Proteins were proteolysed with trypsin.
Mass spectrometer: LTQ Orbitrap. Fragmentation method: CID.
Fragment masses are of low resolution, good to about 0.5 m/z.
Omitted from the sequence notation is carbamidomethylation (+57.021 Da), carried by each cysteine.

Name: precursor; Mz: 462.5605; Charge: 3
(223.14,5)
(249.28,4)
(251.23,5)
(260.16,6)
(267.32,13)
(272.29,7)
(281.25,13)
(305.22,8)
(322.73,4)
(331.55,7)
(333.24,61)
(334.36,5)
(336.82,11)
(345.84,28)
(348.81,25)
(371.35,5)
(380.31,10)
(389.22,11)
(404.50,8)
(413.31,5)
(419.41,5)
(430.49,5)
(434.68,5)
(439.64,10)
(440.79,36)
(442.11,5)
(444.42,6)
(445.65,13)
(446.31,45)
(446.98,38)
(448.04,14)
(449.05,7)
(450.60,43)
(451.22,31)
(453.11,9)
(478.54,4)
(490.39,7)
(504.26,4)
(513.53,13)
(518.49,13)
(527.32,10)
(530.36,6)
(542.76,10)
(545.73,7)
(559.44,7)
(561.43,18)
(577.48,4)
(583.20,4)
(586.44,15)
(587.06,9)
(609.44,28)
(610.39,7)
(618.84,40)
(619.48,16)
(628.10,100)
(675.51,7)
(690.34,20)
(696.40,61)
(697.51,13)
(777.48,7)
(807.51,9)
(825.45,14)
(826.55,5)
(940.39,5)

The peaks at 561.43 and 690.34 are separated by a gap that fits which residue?
The peaks are 128.91 apart, matching glutamate (E) with residue mass 129.04.

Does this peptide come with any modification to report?
No.

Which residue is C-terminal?
Residue: lysine (K).

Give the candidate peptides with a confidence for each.
MKETAESYLGEK - almost certain

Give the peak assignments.
y11++	628.10
y6	696.40
y3	333.24
y4	446.31
y11-H2O++	618.84
b6++	345.84
y5	609.44
y6++	348.81
b6	690.34
b5	561.43
y7	825.45
b5++	281.25
b9-H2O++	518.49
y6 M+1	697.51
b6-H2O++	336.82
b3 or b7++	389.22
b7-H2O++	380.31
b9++	527.32
y5++	305.22
b7	777.48
y5 M+1	610.39
b2	260.16
b8	940.39
y7 M+1	826.55